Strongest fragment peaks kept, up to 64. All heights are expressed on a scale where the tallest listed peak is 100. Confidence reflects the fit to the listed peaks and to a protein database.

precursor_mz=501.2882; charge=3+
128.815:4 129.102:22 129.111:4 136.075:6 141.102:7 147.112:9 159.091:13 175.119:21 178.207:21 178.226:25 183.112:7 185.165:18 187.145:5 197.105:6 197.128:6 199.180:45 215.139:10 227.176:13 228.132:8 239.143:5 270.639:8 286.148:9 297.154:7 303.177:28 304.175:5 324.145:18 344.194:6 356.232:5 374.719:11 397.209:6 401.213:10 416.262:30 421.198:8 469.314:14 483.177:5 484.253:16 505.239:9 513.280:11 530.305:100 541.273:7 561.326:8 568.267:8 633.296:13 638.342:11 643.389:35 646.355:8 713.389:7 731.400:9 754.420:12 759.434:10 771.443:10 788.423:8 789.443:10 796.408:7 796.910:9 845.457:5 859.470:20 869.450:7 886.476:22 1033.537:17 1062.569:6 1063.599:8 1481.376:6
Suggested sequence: LLK[+114.0429]FDQLNIQR [99%]
Formula: C67H112N20O19
Precursor error: +1.0 ppm
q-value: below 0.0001
From protein: Inositol polyphosphate 5-phosphatase OCRL (OCRL, Q01968)
Residues the ladder does not order: none
Interpreted peaks:
128.815 4 unassigned
129.102 22 unassigned
129.111 4 unassigned
136.075 6 unassigned
141.102 7 unassigned
147.112 9 unassigned
159.091 13 unassigned
175.119 21 y1
178.207 21 unassigned
178.226 25 unassigned
183.112 7 unassigned
185.165 18 unassigned
187.145 5 unassigned
197.105 6 unassigned
197.128 6 unassigned
199.180 45 a2
215.139 10 unassigned
227.176 13 b2
228.132 8 unassigned
239.143 5 unassigned
270.639 8 unassigned
286.148 9 y2-NH3
297.154 7 unassigned
303.177 28 y2
304.175 5 unassigned
324.145 18 unassigned
344.194 6 unassigned
356.232 5 internal-LK[+114.0429]
374.719 11 unassigned
397.209 6 unassigned
401.213 10 unassigned
416.262 30 y3
421.198 8 unassigned
469.314 14 b3
483.177 5 unassigned
484.253 16 unassigned
505.239 9 internal-K[+114.0429]FD
513.280 11 y4-NH3
530.305 100 y4
541.273 7 unassigned
561.326 8 unassigned
568.267 8 unassigned
633.296 13 internal-K[+114.0429]FDQ
638.342 11 y9²⁺
643.389 35 y5
646.355 8 unassigned
713.389 7 unassigned
731.400 9 unassigned
754.420 12 y6-NH3
759.434 10 unassigned
771.443 10 y6
788.423 8 unassigned
789.443 10 unassigned
796.408 7 unassigned
796.910 9 unassigned
845.457 5 unassigned
859.470 20 b6
869.450 7 y7-NH3
886.476 22 y7
1033.537 17 y8
1062.569 6 unassigned
1063.599 8 unassigned
1481.376 6 unassigned

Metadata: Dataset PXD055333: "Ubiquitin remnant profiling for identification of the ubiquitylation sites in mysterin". The sample was taken from Homo sapiens. HEK293T lysates trypsin-digested; K-ε-GG ubiquitin remnant peptides enriched (PTMScan kit); EASY-nLC 1200 C18 120-min gradient; Orbitrap Fusion Lumos DDA, HCD 30%. Sample details: strain: HEK293T; material: cells; genotype: mysterin RZ finger mutant (H4509A) overexpression; extract: K-ε-GG ubiquitin remnant peptide enrichment. Enzyme used for proteolysis: trypsin. Instrument: Orbitrap Fusion Lumos, HCD.